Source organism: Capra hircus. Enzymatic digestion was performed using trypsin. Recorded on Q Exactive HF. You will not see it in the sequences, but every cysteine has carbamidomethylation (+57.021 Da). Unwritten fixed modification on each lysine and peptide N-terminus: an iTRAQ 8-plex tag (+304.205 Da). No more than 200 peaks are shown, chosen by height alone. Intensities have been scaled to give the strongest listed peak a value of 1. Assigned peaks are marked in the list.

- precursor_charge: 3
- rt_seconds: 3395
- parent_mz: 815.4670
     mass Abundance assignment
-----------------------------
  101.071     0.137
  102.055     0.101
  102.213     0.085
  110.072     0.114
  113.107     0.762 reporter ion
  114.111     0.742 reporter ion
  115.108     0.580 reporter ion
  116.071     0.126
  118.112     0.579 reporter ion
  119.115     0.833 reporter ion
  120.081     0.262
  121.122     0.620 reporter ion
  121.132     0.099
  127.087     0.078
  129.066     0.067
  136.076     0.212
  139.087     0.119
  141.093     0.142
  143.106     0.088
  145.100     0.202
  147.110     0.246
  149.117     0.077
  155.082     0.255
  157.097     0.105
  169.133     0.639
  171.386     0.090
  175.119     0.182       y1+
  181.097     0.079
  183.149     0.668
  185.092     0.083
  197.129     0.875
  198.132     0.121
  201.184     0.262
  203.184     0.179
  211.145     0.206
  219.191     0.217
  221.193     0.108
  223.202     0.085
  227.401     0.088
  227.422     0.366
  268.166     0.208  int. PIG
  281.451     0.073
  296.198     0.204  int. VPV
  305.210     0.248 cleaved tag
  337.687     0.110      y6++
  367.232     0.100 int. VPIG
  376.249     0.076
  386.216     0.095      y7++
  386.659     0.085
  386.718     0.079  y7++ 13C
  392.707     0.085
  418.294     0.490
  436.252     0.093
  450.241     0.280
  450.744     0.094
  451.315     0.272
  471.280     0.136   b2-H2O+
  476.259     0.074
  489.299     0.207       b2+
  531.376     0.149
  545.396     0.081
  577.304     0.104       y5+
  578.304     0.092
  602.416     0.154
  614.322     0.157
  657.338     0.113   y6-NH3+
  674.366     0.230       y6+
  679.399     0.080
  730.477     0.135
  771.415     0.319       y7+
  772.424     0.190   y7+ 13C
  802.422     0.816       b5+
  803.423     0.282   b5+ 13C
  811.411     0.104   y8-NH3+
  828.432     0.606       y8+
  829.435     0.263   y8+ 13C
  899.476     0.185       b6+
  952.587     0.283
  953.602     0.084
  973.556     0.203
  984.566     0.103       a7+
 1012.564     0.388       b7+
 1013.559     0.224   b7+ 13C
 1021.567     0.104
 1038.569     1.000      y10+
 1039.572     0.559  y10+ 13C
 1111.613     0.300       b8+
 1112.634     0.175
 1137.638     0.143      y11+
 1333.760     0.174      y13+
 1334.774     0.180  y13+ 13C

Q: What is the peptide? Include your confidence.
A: PSPTDPIVPVVPIGPPPTGFR (near certain, 99%)

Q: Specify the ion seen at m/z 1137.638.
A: m/z 1137.638 corresponds to y11+, i.e. the last 11 residues (VPIGPPPTGFR), charge 1+.

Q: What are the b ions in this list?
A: b2, b5, b6, b7 and b8.